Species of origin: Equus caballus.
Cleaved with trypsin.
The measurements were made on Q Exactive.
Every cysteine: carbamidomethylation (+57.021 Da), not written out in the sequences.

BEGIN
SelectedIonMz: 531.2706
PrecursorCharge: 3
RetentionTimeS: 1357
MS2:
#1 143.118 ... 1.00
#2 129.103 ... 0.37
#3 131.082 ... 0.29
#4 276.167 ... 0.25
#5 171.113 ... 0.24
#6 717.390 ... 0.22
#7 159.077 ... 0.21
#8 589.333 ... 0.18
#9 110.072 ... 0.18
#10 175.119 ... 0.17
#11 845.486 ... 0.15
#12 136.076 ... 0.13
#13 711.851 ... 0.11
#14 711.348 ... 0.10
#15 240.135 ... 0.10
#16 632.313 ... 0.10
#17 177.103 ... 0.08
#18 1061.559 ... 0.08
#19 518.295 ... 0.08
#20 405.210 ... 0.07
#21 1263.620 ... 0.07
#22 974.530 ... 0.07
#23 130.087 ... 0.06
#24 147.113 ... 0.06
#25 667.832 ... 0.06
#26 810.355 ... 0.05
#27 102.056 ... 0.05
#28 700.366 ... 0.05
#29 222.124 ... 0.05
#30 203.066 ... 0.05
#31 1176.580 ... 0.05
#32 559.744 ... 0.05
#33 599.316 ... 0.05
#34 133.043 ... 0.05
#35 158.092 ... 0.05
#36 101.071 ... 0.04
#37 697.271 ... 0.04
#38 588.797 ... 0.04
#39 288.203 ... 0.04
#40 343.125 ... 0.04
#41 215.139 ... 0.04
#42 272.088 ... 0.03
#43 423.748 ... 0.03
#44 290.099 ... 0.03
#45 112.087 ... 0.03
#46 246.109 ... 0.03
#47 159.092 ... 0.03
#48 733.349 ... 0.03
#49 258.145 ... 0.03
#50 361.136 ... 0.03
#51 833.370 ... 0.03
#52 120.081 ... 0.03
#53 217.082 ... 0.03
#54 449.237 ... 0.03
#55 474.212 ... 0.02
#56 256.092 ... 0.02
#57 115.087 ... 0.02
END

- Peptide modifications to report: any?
  No reportable modification.

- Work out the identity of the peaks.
  175.119 is y1, 276.167 is y2, 405.210 is y3, 518.295 is y4, 589.333 is y5, 717.390 is y6, 845.486 is y7, 974.530 is y8, 1061.559 is y9, 1176.580 is y10, 588.797 is y10^2+, 1263.620 is y11, 632.313 is y11^2+, 667.832 is y12^2+, 711.348 is y13^2+, 171.113 is b2, 258.145 is b3, 158.092 is y1-NH3, 700.366 is y6-NH3, 240.135 is b3-H2O, 143.118 is a2, 131.082 is int(SA-CO), 159.077 is int(SA), 203.066 is int(SD), 217.082 is int(SE), 246.109 is int(SAS), 272.088 is int(SDS-H2O), 290.099 is int(SDS), 361.136 is int(SASD), 101.071 is immonium Q, 102.056 is immonium E, 112.087 is immonium R-NH3, 711.851 is y13^2+ isotope

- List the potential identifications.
  AVSASDSEKQALETR
Reliability: confident, 99%

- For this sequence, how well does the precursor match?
  Error +3.2 ppm vs. calculated m/z 531.2689.

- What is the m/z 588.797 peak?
  m/z 588.797: y10^2+, the last 10 residues (DSEKQALETR), charge 2+.

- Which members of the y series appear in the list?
  y1, y2, y3, y4, y5, y6, y7, y8, y9, y10, y11, y12 and y13.